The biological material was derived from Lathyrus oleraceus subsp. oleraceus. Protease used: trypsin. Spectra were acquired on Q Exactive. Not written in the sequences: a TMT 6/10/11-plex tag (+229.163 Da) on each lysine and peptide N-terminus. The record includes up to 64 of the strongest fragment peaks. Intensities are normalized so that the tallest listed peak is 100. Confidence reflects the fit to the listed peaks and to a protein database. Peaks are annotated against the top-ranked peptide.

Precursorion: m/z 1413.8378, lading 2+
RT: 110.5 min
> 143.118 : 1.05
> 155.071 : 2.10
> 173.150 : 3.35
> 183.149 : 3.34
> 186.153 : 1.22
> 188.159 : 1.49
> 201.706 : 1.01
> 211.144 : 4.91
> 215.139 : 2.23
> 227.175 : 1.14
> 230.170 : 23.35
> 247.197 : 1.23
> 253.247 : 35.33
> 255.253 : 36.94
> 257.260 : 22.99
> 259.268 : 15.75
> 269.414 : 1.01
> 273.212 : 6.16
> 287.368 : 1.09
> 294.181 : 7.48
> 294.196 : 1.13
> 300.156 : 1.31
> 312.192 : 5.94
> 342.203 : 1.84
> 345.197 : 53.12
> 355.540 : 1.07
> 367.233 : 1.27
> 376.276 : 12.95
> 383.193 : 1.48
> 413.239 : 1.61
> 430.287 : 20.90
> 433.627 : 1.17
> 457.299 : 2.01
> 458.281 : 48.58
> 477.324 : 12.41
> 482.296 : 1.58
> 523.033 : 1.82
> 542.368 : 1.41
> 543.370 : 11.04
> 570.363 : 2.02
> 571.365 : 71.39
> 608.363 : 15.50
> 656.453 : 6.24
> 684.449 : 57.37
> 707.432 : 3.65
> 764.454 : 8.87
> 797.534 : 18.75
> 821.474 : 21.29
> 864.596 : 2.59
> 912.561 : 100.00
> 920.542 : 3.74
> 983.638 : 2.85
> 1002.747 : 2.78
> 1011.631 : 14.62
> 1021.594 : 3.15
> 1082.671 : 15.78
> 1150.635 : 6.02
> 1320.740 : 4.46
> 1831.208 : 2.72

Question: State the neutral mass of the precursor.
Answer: The expression (m/z − 1.00728) × 2 evaluates to 2825.661 Da.

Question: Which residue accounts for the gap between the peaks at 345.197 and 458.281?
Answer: The match is leucine or isoleucine (L/I): gap 113.084, residue mass 113.084.

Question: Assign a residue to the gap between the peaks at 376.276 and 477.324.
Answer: A residue mass of 101.048, that of threonine (T), matches the observed gap of 101.048.

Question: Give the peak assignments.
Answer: {"b6": 912.561, "b3": 571.365, "b4": 684.449, "b1": 345.197, "b2": 458.281, "whole tag": 230.170, "y6": 821.474, "a2": 430.287, "b5": 797.534, "b8": 1082.671, "y3": 608.363, "b7": 1011.631, "y1": 376.276, "y2": 477.324, "a3": 543.370, "y5": 764.454, "internal-PLT-H2O": 294.181, "a4": 656.453, "y9": 1150.635, "internal-PLT": 312.192, "internal-PL": 211.144, "y11": 1320.740, "y7": 920.542, "y4": 707.432, "internal-PL-CO": 183.149, "y8": 1021.594, "a7": 983.638, "internal-LT": 215.139, "internal-LLD": 342.203, "internal-LGIE": 413.239, "internal-PLTLG": 482.296, "internal-DVAP": 383.193, "internal-GIE": 300.156, "internal-IL": 227.175}

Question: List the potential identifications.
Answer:
1) DILLLDVAPLTLGIETVGGVMTK - 0.99

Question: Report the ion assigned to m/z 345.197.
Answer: Assignment for m/z 345.197: b1, i.e. the first residue (D), charge 1+.

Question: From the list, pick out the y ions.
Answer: y1, y2, y3, y4, y5, y6, y7, y8, y9 and y11.

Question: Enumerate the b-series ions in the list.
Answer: b1, b2, b3, b4, b5, b6, b7 and b8.